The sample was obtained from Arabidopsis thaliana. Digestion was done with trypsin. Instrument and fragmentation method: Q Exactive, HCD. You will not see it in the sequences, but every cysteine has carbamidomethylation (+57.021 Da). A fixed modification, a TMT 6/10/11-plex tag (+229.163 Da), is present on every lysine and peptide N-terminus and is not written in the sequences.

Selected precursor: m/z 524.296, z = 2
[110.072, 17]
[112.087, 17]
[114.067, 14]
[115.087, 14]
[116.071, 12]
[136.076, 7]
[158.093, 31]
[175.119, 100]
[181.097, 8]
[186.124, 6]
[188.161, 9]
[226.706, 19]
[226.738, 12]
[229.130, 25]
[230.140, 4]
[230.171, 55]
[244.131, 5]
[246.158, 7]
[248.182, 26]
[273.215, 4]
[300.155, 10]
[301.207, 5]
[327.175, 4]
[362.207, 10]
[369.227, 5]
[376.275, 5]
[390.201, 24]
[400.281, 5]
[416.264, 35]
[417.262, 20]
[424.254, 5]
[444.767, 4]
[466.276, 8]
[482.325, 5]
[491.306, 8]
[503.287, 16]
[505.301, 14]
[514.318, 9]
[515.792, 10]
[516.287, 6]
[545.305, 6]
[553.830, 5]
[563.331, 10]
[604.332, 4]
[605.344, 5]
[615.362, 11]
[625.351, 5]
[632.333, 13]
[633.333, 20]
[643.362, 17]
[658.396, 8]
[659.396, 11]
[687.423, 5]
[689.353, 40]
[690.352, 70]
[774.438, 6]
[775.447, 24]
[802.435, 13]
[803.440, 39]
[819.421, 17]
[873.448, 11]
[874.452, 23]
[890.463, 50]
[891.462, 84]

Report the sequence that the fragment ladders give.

The precursor m/z of 524.296 at charge 2+ translates to a neutral mass of 1046.577 Da.

Reading from the C-terminal end, the y series starts at water plus a proton (19.018):
y1 175.119: +156.101 = R
y2 246.158: +71.039 = A
y4 416.264: +170.106 = a gap that may be A + V, or G + L/I (this step gives no order)
y5 545.305: +129.041 = E
y6 658.396: +113.091 = L/I
From the final y ion to the full peptide (MH+): 389.19 = C(+57.02) with the terminal +229.16

b ions in order from the N-terminus, measured from a proton (1.007):
b1 390.201: +389.194 = C(+57.02) with the terminal +229.16
b2 503.287: +113.086 = L/I
b3 632.333: +129.046 = E
b4 689.353: +57.020 = G
b5 802.435: +113.082 = L/I
Subtract the last b ion from the whole peptide (MH+, less water): 227.14 = a gap that may be A + R, or L/I + N, or Q + V (this step gives no order)

matched_peptide = CLEGLAR; calculated_mass = 1046.575 Da. The mass differences alone cannot distinguish L from I.

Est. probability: 90%
Ions assigned: [(112.09, "Imm-R-NH3"), (158.09, "y1-NH3"), (175.12, "y1"), (229.13, "y2-NH3"), (230.17, "tag ion"), (246.16, "y2"), (300.16, "internal LEG"), (362.21, "a1"), (390.20, "b1"), (416.26, "y4"), (417.26, "y4 13C"), (503.29, "b2"), (515.79, "prec-NH3++"), (516.29, "prec-NH3++ 13C"), (545.31, "y5"), (604.33, "a3"), (632.33, "b3"), (658.40, "y6"), (689.35, "b4"), (774.44, "a5"), (802.44, "b5")]